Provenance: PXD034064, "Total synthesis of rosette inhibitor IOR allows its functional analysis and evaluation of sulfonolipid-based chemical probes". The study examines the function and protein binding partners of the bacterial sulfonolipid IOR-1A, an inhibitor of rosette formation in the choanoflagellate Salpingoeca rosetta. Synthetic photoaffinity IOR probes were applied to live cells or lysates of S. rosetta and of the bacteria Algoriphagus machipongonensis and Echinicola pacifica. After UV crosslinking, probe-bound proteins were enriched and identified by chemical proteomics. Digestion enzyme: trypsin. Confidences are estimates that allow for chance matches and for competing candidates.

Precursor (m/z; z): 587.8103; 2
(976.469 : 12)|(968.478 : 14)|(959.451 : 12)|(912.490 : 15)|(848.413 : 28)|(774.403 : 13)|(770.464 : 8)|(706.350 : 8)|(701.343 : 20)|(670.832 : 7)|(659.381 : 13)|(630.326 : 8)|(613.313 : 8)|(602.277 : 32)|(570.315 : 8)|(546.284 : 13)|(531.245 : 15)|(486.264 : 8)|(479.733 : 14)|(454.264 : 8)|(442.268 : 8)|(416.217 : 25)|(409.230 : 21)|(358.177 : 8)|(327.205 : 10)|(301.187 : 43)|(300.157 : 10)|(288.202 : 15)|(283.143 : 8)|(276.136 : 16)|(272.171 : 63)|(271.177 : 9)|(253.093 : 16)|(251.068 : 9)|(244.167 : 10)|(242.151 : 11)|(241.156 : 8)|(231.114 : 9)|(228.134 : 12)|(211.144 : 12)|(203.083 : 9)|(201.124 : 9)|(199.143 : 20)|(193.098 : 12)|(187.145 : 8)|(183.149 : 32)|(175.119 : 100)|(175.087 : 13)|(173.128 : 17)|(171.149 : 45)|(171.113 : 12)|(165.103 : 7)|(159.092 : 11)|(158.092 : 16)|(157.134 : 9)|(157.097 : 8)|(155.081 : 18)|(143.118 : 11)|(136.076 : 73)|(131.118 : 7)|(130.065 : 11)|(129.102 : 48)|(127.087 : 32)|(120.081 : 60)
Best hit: VVQFVADDGPK
Match confidence: 0.99
Other possibilities: none found
Chemical formula: C53H83N13O17; Matched intensity: 33%; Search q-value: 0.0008; From protein: calcium/calmodulin-dependent protein kinase (PTSG_10090, F2UPG5); Position in protein: 434-444
Annotated peaks: {"y2": 244.167, "y3": 301.187, "y4": 416.217, "y5": 531.245, "y6": 602.277, "y7": 701.343, "y8": 848.413, "y9": 976.469, "b2": 199.143, "b3": 327.205, "y1-H2O": 129.102, "y9-NH3": 959.451, "y9-H2O(2+)": 479.733, "a2": 171.149, "imm(F)": 120.081}